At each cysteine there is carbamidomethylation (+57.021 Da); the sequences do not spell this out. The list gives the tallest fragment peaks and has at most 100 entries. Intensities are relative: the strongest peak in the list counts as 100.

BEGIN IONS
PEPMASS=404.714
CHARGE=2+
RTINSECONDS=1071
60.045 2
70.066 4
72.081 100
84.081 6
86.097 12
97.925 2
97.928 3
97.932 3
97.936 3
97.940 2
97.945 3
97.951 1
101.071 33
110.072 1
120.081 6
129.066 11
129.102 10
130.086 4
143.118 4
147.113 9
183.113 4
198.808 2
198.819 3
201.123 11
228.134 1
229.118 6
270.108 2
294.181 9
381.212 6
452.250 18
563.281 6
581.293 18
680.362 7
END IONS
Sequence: GAVEASFK 99%
Explained intensity: 84%
Protein match: Pyruvate kinase PKM (PKM, P14618)
Location: 415-422
Protein's organism: Homo sapiens
Measured neutral mass: 807.413 Da
Cleavage: one end was not made by the enzyme
Residues whose order the peaks leave open: G1-A2
Explained peaks:
* 72.081 = immonium V
* 101.071 = a2
* 581.293 = y5
* 452.250 = y4
* 129.066 = b2
* 201.123 = VE-CO internal
* 129.102 = y1-H2O
* 147.113 = y1
* 294.181 = y2
* 680.362 = y6
* 229.118 = VE internal
* 84.081 = immonium K-NH3
* 120.081 = immonium F
* 381.212 = y3
* 563.281 = y5-H2O
* 130.086 = y1-NH3
* 60.045 = immonium S
* 228.134 = b3

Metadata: Organism of origin: Homo sapiens. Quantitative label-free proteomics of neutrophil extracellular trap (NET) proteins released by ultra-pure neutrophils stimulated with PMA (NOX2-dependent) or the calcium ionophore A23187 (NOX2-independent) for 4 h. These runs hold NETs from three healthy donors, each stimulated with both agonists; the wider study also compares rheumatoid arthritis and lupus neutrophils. The sample: material: neutrophil extracellular trap proteins (nuclease-released); treatment: PMA (phorbol 12-myristate 13-acetate); dose: 50 nM; time: 4 h stimulation; medium: RPMI 1640 with 2% human AB serum. The digesting enzyme was trypsin. Tandem mass spectra were obtained on Q Exactive.